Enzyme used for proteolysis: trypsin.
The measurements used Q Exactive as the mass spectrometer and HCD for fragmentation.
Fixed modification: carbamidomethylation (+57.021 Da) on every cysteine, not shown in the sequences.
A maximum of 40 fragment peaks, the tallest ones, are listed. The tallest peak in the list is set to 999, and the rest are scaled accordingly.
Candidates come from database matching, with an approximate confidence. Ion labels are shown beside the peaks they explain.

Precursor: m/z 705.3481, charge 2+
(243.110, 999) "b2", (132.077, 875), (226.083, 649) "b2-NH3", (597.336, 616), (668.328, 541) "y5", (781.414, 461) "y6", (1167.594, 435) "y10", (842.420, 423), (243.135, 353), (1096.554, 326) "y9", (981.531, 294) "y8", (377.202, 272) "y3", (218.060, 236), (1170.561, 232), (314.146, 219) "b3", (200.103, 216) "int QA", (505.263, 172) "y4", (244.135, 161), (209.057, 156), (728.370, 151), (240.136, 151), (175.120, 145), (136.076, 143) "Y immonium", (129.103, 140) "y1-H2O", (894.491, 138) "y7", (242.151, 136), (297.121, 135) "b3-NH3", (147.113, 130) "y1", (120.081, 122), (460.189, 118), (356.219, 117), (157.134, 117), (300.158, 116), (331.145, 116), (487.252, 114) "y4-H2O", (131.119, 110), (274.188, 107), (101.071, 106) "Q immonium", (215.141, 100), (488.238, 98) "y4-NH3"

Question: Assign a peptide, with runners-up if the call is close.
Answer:
1) NQADSIIYQTEK | near certain

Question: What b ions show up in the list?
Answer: b2 and b3.